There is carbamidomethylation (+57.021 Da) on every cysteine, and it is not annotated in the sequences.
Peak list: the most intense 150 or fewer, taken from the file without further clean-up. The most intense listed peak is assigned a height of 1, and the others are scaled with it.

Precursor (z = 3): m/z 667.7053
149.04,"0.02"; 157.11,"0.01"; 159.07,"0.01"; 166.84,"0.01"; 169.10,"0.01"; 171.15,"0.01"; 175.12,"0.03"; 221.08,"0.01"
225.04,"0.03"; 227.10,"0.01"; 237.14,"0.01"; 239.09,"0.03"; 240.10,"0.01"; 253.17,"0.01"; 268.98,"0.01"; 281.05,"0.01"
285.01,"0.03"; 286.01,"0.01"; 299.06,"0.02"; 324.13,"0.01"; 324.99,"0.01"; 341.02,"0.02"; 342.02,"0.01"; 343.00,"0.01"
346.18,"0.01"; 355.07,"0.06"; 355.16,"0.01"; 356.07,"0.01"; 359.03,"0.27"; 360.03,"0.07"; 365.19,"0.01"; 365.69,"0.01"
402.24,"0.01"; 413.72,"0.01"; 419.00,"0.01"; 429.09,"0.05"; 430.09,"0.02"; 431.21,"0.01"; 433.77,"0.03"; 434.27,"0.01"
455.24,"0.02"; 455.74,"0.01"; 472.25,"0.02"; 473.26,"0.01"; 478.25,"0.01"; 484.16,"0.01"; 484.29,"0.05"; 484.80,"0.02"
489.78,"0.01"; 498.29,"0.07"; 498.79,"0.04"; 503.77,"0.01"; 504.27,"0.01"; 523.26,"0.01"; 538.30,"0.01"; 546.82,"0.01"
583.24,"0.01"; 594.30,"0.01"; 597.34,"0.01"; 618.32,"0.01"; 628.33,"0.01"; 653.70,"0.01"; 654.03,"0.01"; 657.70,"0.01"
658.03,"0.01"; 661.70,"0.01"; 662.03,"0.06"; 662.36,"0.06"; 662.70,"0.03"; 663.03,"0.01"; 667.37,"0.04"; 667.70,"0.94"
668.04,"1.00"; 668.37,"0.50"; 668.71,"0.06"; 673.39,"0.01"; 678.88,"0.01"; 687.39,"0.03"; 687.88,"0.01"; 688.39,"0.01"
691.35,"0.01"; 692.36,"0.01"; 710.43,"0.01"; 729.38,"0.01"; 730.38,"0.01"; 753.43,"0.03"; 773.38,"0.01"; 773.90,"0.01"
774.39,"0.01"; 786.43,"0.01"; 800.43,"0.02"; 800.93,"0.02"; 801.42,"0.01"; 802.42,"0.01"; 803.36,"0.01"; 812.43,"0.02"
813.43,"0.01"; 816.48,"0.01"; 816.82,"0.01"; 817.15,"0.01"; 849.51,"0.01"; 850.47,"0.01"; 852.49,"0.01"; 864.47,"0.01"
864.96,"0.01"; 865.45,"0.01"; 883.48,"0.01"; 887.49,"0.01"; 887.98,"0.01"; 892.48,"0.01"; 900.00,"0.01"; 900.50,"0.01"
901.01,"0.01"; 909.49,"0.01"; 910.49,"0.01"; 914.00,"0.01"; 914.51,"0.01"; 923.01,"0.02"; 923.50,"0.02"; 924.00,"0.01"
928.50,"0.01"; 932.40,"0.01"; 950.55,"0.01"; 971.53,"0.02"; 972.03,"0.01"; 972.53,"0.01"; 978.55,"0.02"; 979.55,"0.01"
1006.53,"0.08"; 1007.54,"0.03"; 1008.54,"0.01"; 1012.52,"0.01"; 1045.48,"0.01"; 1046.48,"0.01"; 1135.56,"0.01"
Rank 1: RAAVQALREPPPSPEQVR
Confidence in the match: 0.99
Monoisotopic mass: 2000.0916 Da; Error: +1.3 ppm; Explained intensity: 74%; Precursor neutral mass: 2000.094 Da
Labelled peaks: 175.12 = y1+, 402.24 = y3+, 628.33 = y5+, 812.43 = y7+, 909.49 = y8+, 455.24 = y8++, 1006.53 = y9+, 503.77 = y9++, 1135.56 = y10+, 802.42 = y14++, 887.49 = y16++, 923.01 = y17++, 597.34 = b6+, 710.43 = b7+, 433.77 = b8++, 498.29 = b9++, 546.82 = b10++, 687.39 = b13++, 800.43 = b15++, 864.47 = b16++, 914.00 = b17++, 157.11 = y1-H2O+, 849.51 = b8-NH3+, 978.55 = b9-NH3+, 489.78 = b9-NH3++, 538.30 = b10-NH3++, 678.88 = b13-NH3++, 661.70 = p-H2O+++, 662.03 = p-NH3+++, 667.70 = p+++, 355.16 = int(PEQ), 434.27 = b8++ 13C, 455.74 = y8++ 13C, 498.79 = b9++ 13C, 504.27 = y9++ 13C, 662.36 = p-NH3+++ 13C, 662.70 = p-NH3+++ 13C2, 663.03 = p-NH3+++ 13C3, 668.04 = p+++ 13C, 668.37 = p+++ 13C2, 668.71 = p+++ 13C3, 800.93 = b15++ 13C, 813.43 = y7+ 13C, 864.96 = b16++ 13C, 887.98 = y16++ 13C, 910.49 = y8+ 13C, 914.51 = b17++ 13C, 923.50 = y17++ 13C, 924.00 = y17++ 13C2, 979.55 = b9-NH3+ 13C, 1007.54 = y9+ 13C, 1008.54 = y9+ 13C2
Probably co-isolated: HVGHLANPELEESDPAER (3+), giving 237.14 = b2+, 431.21 = b4+, 472.25 = y4+, 729.38 = b7+, 932.40 = y8+, 1045.48 = y9+

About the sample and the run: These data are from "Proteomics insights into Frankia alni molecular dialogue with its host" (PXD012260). Sample species: Frankia alni ACN14a. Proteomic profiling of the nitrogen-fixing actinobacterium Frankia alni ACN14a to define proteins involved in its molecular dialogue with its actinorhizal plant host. Experimental condition: strain: ACN14a. Proteins were digested with trypsin. Instrument: Q Exactive.